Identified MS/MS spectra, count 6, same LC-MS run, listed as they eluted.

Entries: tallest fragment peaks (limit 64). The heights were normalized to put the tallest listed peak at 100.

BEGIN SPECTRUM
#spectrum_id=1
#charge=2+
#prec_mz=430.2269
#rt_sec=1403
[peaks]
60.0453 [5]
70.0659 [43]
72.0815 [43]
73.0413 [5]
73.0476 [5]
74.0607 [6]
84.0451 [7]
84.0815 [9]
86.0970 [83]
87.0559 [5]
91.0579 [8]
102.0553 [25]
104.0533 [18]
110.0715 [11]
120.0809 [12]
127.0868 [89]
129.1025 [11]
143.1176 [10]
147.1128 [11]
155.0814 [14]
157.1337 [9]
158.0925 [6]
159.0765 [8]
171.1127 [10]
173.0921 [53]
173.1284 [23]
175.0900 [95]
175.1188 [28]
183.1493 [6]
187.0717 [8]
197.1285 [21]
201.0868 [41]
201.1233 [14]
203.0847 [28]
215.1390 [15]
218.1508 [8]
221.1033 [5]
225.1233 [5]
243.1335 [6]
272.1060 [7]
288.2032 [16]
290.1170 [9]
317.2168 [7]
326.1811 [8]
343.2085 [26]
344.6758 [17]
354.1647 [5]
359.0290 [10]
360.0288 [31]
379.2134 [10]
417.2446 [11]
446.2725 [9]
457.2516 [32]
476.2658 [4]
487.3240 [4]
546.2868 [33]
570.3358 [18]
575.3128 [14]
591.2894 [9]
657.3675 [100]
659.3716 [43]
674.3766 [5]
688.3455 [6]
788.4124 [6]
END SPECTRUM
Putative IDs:
* AMSLNPAR (confidence 0.99)
Fragment matches:
* 175.1188 = y1
* 343.2085 = y3
* 457.2516 = y4
* 570.3358 = y5
* 657.3675 = y6
* 788.4124 = y7
* 203.0847 = b2
* 290.1170 = b3
* 158.0925 = y1-NH3
* 326.1811 = y3-NH3
* 272.1060 = b3-H2O
* 175.0900 = a2
* 173.1284 = internal SL-CO
* 201.1233 = internal SL
* 60.0453 = Imm-S
* 70.0659 = Imm-P
* 86.0970 = Imm-L/I
* 87.0559 = Imm-N
* 104.0533 = Imm-M

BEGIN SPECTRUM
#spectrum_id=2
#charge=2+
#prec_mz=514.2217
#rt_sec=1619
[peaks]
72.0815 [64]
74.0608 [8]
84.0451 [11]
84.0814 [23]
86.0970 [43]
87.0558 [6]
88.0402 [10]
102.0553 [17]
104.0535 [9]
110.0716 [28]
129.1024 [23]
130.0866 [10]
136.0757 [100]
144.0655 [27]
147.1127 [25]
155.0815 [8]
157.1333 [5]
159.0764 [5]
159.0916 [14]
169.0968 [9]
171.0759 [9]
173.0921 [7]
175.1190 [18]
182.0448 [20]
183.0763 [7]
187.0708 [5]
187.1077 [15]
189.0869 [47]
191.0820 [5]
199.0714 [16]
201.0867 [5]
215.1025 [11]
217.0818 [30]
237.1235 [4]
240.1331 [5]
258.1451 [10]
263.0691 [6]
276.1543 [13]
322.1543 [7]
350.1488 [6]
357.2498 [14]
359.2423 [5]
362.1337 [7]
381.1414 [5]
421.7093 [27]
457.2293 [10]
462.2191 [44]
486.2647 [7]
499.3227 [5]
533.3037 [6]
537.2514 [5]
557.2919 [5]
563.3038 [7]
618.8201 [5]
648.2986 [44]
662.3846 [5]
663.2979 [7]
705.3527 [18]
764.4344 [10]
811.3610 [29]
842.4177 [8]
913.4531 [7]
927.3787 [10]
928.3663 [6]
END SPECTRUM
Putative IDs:
* DTYWGEEK (confidence 0.99)
Fragment matches:
* 147.1127 = y1
* 276.1543 = y2
* 462.2191 = y4
* 648.2986 = y5
* 811.3610 = y6
* 217.0818 = b2
* 129.1024 = y1-H2O
* 130.0866 = y1-NH3
* 258.1451 = y2-H2O
* 199.0714 = b2-H2O
* 362.1337 = b3-H2O
* 88.0402 = a1
* 189.0869 = a2
* 159.0764 = internal GE-CO
* 187.0708 = internal GE
* 322.1543 = internal YW-CO
* 350.1488 = internal YW
* 74.0608 = Imm-T
* 84.0451 = Imm-E-H2O
* 84.0814 = Imm-K-NH3
* 102.0553 = Imm-E
* 136.0757 = Imm-Y
* 159.0916 = Imm-W

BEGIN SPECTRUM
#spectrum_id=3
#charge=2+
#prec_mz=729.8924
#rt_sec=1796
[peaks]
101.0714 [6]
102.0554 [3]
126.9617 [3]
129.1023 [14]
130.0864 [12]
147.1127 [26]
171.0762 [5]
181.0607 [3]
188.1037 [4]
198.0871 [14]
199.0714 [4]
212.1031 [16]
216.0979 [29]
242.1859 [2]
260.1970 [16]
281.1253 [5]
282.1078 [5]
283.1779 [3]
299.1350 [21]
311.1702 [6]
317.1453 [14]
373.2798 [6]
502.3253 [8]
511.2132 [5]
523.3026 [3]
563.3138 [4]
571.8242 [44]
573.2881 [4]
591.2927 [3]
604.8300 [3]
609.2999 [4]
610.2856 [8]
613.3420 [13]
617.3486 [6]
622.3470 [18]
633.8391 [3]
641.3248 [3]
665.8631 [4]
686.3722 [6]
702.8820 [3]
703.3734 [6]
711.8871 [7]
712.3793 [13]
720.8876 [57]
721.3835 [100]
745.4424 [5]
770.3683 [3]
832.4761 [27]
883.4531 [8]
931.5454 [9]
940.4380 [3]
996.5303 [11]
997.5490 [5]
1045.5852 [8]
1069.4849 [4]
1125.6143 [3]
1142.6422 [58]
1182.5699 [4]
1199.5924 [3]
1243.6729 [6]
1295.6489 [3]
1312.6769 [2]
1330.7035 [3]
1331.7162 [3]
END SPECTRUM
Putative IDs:
* QSTPNVSKDELLK (confidence 0.99)
Fragment matches:
* 147.1127 = y1
* 260.1970 = y2
* 373.2798 = y3
* 502.3253 = y4
* 617.3486 = y5
* 745.4424 = y6
* 832.4761 = y7
* 931.5454 = y8
* 1045.5852 = y9
* 523.3026 = y9++
* 1142.6422 = y10
* 571.8242 = y10++
* 622.3470 = y11++
* 665.8631 = y12++
* 216.0979 = b2
* 317.1453 = b3
* 1199.5924 = b11
* 1312.6769 = b12
* 129.1023 = y1-H2O
* 130.0864 = y1-NH3
* 242.1859 = y2-H2O
* 1125.6143 = y10-NH3
* 563.3138 = y10-NH3++
* 613.3420 = y11-H2O++
* 198.0871 = b2-H2O
* 199.0714 = b2-NH3
* 299.1350 = b3-H2O
* 511.2132 = b5-NH3
* 609.2999 = b6-H2O
* 610.2856 = b6-NH3
* 940.4380 = b9-NH3
* 1069.4849 = b10-NH3
* 1182.5699 = b11-NH3
* 591.2927 = b11-H2O++
* 1295.6489 = b12-NH3
* 101.0714 = a1
* 188.1037 = a2
* 720.8876 = p-H2O++
* 721.3835 = p-NH3++
* 212.1031 = internal PN
* 311.1702 = internal PNV
* 641.3248 = internal PNVSKD
* 102.0554 = Imm-E

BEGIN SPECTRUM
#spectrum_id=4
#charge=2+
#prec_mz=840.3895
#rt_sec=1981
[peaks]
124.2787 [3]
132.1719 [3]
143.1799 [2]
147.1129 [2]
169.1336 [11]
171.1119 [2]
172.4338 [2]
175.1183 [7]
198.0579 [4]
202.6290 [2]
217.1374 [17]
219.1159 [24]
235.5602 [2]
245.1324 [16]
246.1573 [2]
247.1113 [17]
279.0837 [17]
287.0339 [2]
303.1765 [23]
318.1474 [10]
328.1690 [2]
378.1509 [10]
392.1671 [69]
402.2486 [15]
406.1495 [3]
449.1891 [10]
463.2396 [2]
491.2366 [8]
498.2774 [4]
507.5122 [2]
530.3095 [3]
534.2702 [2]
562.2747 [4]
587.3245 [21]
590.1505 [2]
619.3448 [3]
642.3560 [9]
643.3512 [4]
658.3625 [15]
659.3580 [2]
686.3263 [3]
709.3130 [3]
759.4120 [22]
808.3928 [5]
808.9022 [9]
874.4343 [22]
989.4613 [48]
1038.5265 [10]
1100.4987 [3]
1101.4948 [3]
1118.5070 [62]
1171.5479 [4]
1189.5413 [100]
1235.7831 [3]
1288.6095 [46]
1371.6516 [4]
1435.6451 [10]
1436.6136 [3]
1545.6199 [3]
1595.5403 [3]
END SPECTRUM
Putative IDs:
* IMM(+15.99)VAEDDTAGQVGAR (confidence 0.99)
Fragment matches:
* 175.1183 = y1
* 246.1573 = y2
* 303.1765 = y3
* 402.2486 = y4
* 530.3095 = y5
* 587.3245 = y6
* 658.3625 = y7
* 759.4120 = y8
* 874.4343 = y9
* 989.4613 = y10
* 1118.5070 = y11
* 1189.5413 = y12
* 1288.6095 = y13
* 1435.6451 = y14
* 245.1324 = b2
* 392.1671 = b3
* 491.2366 = b4
* 562.2747 = b5
* 1100.4987 = y11-H2O
* 1101.4948 = y11-NH3
* 1171.5479 = y12-H2O
* 1371.6516 = y14-CH4SO
* 709.3130 = y14-H2O++
* 328.1690 = b3-CH4SO
* 498.2774 = b5-CH4SO
* 217.1374 = a2
* 463.2396 = a4
* 808.3928 = p-CH4SO++
* 171.1119 = internal VA
* 219.1159 = internal M(+15.99)V-CO
* 247.1113 = internal M(+15.99)V
* 279.0837 = internal MM(+15.99)
* 318.1474 = internal M(+15.99)VA
* 378.1509 = internal MM(+15.99)V
* 449.1891 = internal MM(+15.99)VA

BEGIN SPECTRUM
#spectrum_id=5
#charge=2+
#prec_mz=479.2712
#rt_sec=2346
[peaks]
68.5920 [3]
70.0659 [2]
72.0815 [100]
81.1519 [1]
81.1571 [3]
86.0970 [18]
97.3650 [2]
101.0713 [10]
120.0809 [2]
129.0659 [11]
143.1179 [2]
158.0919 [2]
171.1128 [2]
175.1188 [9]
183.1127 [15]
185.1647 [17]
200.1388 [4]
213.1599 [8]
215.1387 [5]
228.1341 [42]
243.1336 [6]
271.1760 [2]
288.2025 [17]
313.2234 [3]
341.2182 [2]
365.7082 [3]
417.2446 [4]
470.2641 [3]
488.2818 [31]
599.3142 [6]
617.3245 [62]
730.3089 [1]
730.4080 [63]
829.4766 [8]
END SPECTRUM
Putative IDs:
* GAVLEAELR (confidence 0.99)
Fragment matches:
* 175.1188 = y1
* 288.2025 = y2
* 417.2446 = y3
* 488.2818 = y4
* 617.3245 = y5
* 730.4080 = y6
* 365.7082 = y6++
* 829.4766 = y7
* 129.0659 = b2
* 228.1341 = b3
* 341.2182 = b4
* 470.2641 = b5
* 158.0919 = y1-NH3
* 271.1760 = y2-NH3
* 599.3142 = y5-H2O
* 101.0713 = a2
* 200.1388 = a3
* 313.2234 = a4
* 143.1179 = internal AV-CO
* 171.1128 = internal AV
* 185.1647 = internal VL-CO
* 213.1599 = internal VL
* 215.1387 = internal LE-CO
* 243.1336 = internal LE
* 72.0815 = Imm-V
* 86.0970 = Imm-L/I

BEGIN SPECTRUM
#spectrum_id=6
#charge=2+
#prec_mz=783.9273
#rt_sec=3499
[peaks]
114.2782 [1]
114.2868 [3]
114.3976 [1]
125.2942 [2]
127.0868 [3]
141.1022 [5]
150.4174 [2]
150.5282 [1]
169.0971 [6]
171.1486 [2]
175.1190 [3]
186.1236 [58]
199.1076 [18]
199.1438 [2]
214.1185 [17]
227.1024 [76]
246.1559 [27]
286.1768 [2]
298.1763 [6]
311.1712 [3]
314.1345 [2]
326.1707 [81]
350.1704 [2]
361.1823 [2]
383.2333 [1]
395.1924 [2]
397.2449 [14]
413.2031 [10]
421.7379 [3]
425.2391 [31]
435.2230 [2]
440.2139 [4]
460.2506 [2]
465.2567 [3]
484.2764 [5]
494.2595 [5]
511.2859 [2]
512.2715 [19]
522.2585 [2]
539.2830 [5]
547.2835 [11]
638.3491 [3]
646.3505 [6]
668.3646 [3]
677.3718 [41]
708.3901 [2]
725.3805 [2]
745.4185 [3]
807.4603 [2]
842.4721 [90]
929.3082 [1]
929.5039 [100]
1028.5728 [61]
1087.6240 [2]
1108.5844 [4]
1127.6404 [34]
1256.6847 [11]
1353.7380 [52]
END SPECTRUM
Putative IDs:
* NVPEVVSPVVSVDAR (confidence 0.99)
Fragment matches:
* 175.1190 = y1
* 246.1559 = y2
* 361.1823 = y3
* 460.2506 = y4
* 547.2835 = y5
* 646.3505 = y6
* 745.4185 = y7
* 842.4721 = y8
* 421.7379 = y8++
* 929.5039 = y9
* 465.2567 = y9++
* 1028.5728 = y10
* 1127.6404 = y11
* 1256.6847 = y12
* 1353.7380 = y13
* 677.3718 = y13++
* 214.1185 = b2
* 311.1712 = b3
* 440.2139 = b4
* 539.2830 = b5
* 638.3491 = b6
* 725.3805 = b7
* 668.3646 = y13-H2O++
* 522.2585 = b5-NH3
* 186.1236 = a2
* 511.2859 = a5
* 171.1486 = internal VV-CO
* 199.1076 = internal PE-CO
* 199.1438 = internal VV
* 227.1024 = internal PE
* 286.1768 = internal VVS
* 326.1707 = internal VPE
* 425.2391 = internal VPEV
* 512.2715 = internal PEVVS

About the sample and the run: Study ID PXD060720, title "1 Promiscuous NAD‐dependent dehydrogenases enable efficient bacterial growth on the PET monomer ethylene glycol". This sample is of Paracoccus denitrificans SD1 origin. Experimental condition: material: cells. The peptides come from proteins digested with trypsin. Fragmentation was carried out by HCD, with Orbitrap Exploris 480 as the instrument.